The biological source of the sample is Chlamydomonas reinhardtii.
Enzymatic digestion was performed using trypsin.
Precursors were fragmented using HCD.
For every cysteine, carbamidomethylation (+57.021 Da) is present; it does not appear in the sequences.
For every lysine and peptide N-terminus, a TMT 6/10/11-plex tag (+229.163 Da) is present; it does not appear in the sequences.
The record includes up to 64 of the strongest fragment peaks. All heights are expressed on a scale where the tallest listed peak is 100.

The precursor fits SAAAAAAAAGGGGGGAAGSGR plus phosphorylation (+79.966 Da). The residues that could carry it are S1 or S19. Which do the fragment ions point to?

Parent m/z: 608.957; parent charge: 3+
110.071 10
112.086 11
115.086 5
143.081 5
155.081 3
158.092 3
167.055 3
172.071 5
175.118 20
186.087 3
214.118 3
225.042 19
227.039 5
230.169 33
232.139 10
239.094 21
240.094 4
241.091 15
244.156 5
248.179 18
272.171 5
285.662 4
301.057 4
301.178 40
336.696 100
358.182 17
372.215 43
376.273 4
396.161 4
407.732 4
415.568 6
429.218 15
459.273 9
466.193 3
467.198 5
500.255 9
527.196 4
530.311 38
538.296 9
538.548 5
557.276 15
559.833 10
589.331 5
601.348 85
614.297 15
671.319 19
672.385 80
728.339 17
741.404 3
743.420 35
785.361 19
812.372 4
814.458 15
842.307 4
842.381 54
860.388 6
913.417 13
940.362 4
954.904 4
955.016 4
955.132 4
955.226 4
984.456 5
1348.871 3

It is on S19, making the peptide SAAAAAAAAGGGGGGAAGS(ph)GR. Putting the modification on S19 matches b4+ at 530.311, b5+ at 601.348 and b6+ at 672.385; putting it on S1 does not.

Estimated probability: 99%
Peak assignments: 175.118 -> y1+ +R, 232.139 -> y2+ +G, 527.196 -> y5+ +AGS(ph), 940.362 -> y12+, 459.273 -> b3+ +SAA, 530.311 -> b4+ +A, 601.348 -> b5+ +A, 672.385 -> b6+ +A, 743.420 -> b7+ +A, 814.458 -> b8+ +A, 158.092 -> y1-NH3+, 358.182 -> y4-H3PO4+, 429.218 -> y5-H3PO4+, 500.255 -> y6-H3PO4+, 557.276 -> y7-H3PO4+, 614.297 -> y8-H3PO4+, 671.319 -> y9-H3PO4+, 728.339 -> y10-H3PO4+, 785.361 -> y11-H3PO4+, 842.381 -> y12-H3PO4+, 913.417 -> y13-H3PO4+, 984.456 -> y14-H3PO4+, 115.086 -> int AA-CO, 143.081 -> int AA, 172.071 -> int GGG, 186.087 -> int AGG, 214.118 -> int AAA, 112.086 -> R-NH3 immonium, 230.169 -> tag ion